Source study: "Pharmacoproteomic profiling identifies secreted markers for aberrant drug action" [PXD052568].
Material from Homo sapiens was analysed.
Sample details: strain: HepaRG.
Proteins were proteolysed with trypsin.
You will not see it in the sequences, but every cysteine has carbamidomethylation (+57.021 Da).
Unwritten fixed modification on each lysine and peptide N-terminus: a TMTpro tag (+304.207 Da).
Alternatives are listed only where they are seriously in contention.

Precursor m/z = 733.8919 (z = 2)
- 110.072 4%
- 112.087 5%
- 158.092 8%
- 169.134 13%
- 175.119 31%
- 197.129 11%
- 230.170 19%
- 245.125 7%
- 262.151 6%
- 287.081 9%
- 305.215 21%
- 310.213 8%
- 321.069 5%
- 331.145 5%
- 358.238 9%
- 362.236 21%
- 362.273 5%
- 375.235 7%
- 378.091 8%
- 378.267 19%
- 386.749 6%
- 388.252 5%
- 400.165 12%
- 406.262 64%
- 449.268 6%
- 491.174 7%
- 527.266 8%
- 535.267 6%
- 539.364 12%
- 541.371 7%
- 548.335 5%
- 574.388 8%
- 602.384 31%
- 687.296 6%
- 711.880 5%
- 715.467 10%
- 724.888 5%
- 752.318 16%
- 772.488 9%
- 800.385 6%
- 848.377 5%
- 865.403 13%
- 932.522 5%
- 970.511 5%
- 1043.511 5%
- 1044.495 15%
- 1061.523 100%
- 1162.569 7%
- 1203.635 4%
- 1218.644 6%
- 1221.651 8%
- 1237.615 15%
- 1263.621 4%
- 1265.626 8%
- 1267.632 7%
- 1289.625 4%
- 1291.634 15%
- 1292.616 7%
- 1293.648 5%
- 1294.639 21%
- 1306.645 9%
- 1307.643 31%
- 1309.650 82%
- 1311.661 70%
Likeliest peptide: TPVLGCCISR (99%)
Modifications: only the fixed ones | Elemental formula: C55[13C]7H108N16[15N]2O18S2 | Bonds covered: 8 of 9 | From protein: DNA polymerase subunit gamma-1 (POLG, P54098) | Precursor neutral mass: 1465.769 Da | Residues the ladder does not order: P2-V3
Peak annotations:
1061.523: y9
406.262: b1
175.119: y1
602.384: b3
305.215: intact tag
378.267: a1
752.318: y6
1044.495: y9-17
865.403: y7
169.134: int. PV-28
197.129: int. PV
715.467: b4
772.488: b5
310.213: int. PVL
378.091: int. GCC
527.266: int. PVLGC
158.092: y1-17
574.388: a3
375.235: y3
245.125: y2-17
491.174: int. LGCC
262.151: y2
535.267: y4
687.296: int. PVLGCC
112.087: Imm-R-17
932.522: b6
1043.511: y9-18
331.145: int. LGC
848.377: y7-17
724.888: prec-18(2+)
321.069: int. CC